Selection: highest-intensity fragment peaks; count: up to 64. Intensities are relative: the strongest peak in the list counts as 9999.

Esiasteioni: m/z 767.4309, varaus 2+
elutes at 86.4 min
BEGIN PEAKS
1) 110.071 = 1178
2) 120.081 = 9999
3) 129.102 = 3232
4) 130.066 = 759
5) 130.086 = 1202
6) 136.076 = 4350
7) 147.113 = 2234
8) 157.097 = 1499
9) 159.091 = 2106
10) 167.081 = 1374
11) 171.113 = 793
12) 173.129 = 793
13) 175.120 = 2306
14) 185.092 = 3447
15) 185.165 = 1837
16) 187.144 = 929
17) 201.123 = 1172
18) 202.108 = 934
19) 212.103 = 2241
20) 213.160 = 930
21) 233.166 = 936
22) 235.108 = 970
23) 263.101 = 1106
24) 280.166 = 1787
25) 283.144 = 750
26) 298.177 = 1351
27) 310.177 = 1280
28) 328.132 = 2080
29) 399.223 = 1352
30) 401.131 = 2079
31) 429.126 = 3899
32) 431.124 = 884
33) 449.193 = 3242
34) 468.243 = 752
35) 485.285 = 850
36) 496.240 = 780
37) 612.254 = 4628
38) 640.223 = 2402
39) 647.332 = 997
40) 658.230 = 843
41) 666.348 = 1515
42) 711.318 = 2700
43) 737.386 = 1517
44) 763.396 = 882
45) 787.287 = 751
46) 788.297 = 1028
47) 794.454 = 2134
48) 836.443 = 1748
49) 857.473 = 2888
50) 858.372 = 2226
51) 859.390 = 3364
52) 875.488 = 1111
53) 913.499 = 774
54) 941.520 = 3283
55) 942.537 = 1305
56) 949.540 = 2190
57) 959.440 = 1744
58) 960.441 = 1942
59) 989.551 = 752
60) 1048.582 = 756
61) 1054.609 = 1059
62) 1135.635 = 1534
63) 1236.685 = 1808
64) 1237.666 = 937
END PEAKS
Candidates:
1. PSITSVIVAGLADYK | 0.99
Modified residues: none
Calculated monoisotopic mass: 1532.8450 Da
Precursor mass error: +1.5 ppm
Matched intensity: 30%
Cleavages seen: 10 of 14
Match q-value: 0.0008
Source protein: ferredoxin:thioredoxin reductase (ftrB, D1J7D0)
Location: 43-57
Measured neutral mass: 1532.847 Da
Order not shown by the fragments: P1-S2, S5-V6, G10-L11, A12-D13
Fragment ions: 129.102 [y1-H2O] | 130.086 [y1-NH3] | 136.076 [imm(Y)] | 147.113 [y1] | 157.097 [a2] | 167.081 [b2-H2O] | 185.092 [b2] | 280.166 [b3-H2O] | 298.177 [b3] | 310.177 [y2] | 399.223 [b4] | 468.243 [b5-H2O] | 496.240 [y4] | 666.348 [y6] | 737.386 [y7] | 836.443 [y8] | 949.540 [y9] | 1135.635 [y11] | 1236.685 [y12]

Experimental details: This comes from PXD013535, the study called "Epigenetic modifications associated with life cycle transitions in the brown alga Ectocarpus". The sample was taken from Ectocarpus siliculosus. Experimental condition: strain: Ec32; material: histones from isolated nuclei; extract: acid-extracted histones, SDS-PAGE gel band, protease digest. Proteolysis: trypsin. Instrument: Q Exactive HF-X, HCD.